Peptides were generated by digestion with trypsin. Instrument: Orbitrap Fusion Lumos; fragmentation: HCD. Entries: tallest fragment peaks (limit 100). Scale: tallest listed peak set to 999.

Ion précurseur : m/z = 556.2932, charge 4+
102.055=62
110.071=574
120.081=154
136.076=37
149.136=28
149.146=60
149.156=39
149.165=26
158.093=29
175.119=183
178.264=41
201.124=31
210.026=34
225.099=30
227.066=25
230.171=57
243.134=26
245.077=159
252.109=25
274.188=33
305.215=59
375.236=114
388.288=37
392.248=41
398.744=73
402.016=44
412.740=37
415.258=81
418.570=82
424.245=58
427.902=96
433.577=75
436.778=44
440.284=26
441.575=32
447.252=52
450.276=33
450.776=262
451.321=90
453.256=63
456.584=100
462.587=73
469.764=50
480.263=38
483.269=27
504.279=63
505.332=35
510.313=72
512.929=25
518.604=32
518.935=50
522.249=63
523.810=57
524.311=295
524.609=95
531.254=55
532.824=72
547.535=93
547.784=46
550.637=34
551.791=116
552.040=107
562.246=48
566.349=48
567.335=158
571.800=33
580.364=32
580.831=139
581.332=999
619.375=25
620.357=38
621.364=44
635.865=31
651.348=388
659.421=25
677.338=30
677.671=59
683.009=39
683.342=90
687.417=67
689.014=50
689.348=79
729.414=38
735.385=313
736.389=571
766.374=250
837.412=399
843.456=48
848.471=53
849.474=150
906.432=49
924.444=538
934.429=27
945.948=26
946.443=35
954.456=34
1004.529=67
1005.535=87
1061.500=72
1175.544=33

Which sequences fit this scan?
LLLLRGYAFNHSADFETVR
Estimated confidence: 90%

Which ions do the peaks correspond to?
| m/z | ion |
|---|---|
| 102.055 | imm(E) |
| 110.071 | imm(H) |
| 120.081 | imm(F) |
| 136.076 | imm(Y) |
| 158.093 | y1-NH3 |
| 175.119 | y1 |
| 201.124 | int TV |
| 225.099 | int HS |
| 252.109 | int NH |
| 274.188 | y2 |
| 375.236 | y3 |
| 504.279 | y4 |
| 522.249 | y9-H2O++ |
| 531.254 | y9++ |
| 551.791 | prec-H2O++++ |
| 552.040 | prec-NH3++++ |
| 651.348 | y5 |
| 766.374 | y6 |
| 837.412 | y7 |
| 906.432 | y8-H2O |
| 924.444 | y8 |
| 1061.500 | y9 |
| 1175.544 | y10 |

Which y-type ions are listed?
y1, y2, y3, y4, y5, y6, y7, y8, y9 and y10.

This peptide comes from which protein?
Actin-related protein 2 (Actr2, P61161), residues 196 to 214; the same sequence is also encoded elsewhere (other genes: 1).

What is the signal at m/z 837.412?
m/z 837.412: y7, the last 7 residues (ADFETVR), charge 1+.